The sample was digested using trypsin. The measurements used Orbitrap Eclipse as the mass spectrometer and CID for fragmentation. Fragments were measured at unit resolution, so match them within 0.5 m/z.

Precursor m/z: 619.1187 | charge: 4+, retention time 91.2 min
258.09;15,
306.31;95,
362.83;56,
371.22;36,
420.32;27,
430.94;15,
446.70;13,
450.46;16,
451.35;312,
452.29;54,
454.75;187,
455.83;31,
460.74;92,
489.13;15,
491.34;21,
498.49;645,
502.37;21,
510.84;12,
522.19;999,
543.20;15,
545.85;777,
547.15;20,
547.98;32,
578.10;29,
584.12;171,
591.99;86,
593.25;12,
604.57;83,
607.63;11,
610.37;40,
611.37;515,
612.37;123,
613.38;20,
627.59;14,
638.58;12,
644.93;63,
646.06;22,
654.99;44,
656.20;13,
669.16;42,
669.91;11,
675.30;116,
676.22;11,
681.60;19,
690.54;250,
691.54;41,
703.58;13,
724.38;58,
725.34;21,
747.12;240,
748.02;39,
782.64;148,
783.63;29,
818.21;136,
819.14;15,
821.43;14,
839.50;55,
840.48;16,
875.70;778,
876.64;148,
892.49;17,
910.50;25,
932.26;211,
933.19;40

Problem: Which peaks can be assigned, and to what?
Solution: 451.35 = y_1 +K[+304.2071], 611.37 = y_2 +C[+57.0215], 306.31 = y_2 2+, 724.38 = y_3 +L, 362.83 = y_3 2+, 839.50 = y_4 +D, 420.32 = y_4 2+, 910.50 = y_5 +A, 604.57 = b_5 2+, 654.99 = b_6 2+ +T, 782.64 = b_9 2+ +AIA, 818.21 = b_10 2+ +A, 875.70 = b_11 2+ +D, 932.26 = b_12 2+ +L, 690.54 = y_10 2+ or b_7 2+, 747.12 = y_11 2+ or b_8 2+, 452.29 = y_1 iso1, 612.37 = y_2 iso1, 725.34 = y_3 iso1, 840.48 = y_4 iso1

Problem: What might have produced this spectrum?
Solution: [+304.2071]-EK[+304.2071]DILTAIAADLC[+57.0215]K[+304.2071]
Match confidence: 99%

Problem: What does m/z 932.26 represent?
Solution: Peak at m/z 932.26, assigned b_12 2+: the first 12 residues (EKDILTAIAADL), charge 2+.

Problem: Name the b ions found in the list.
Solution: b5, b6, b9, b10, b11 and b12.

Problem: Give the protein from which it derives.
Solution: Aldehyde dehydrogenase family 3 member A2 (ALDH3A2, P51648), residues 38 to 51.

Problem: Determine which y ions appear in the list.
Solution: y1, y2, y3, y4 and y5.